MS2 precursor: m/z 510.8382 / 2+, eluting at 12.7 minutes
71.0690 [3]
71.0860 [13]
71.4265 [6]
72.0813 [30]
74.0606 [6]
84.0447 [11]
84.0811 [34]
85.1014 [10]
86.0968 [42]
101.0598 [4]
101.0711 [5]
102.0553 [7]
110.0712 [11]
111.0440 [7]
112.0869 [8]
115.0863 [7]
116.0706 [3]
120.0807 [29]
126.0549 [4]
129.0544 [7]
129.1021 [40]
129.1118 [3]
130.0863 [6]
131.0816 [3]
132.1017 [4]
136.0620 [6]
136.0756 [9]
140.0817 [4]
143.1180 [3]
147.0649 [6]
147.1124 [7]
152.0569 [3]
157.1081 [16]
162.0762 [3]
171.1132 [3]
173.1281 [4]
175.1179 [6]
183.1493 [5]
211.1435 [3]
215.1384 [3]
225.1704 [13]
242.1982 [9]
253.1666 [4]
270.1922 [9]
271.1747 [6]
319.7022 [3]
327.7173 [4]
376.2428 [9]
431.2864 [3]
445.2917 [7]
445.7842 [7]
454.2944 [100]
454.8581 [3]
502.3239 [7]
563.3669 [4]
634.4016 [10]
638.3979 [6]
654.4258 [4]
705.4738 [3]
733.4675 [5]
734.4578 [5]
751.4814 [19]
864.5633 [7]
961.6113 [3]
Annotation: none made
Candidate: unknown

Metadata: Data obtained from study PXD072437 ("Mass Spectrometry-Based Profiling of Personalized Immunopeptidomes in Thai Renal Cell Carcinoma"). The analysed material came from Homo sapiens. Sample conditions: material: kidney tumour tissue; clinical group: renal cell carcinoma; extract: HLA class I immunopeptides (W6/32 immunoprecipitation); fraction: 5. There was no protease digestion in this experiment. Which instrument? Q Exactive HF.